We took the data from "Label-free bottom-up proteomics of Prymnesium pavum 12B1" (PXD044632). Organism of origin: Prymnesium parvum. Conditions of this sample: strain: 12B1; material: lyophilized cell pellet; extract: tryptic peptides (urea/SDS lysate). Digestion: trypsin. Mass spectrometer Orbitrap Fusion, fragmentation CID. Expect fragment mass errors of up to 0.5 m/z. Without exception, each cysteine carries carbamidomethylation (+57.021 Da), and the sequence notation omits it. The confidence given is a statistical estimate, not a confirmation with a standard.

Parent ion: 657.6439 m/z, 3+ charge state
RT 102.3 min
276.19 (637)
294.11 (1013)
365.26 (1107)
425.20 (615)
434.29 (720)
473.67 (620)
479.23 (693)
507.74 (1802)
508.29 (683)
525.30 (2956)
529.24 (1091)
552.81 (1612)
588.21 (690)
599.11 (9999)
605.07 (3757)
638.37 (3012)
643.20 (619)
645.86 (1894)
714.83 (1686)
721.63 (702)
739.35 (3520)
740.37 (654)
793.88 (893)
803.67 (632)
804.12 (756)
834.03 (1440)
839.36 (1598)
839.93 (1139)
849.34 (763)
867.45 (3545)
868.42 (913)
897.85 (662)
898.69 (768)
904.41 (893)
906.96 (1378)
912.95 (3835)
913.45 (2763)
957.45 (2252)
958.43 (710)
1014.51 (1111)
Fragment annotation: 276.19 y2-H2O | 294.11 y2 | 365.26 y3 | 434.29 y7^2 | 479.23 b11^2 | 507.74 y8^2 | 525.30 y4 | 529.24 b6 | 552.81 b12^2 | 638.37 y5 | 643.20 b7 | 714.83 b15-H2O^2 | 739.35 y6 | 740.37 y6 isotope | 804.12 b16^2 | 839.36 b17^2 | 867.45 y7 | 868.42 y7 isotope | 906.96 y17^2 | 912.95 b18^2 | 957.45 b11 | 958.43 b11 isotope | 1014.51 y8
Possible identities: {"ASPGSENGSGLFQTICAFK": "confident"}
Molecular formula: C85H131N23O29S; Calculated monoisotopic mass: 1969.9204 Da; Backbone bonds with an ion: 11 of 18; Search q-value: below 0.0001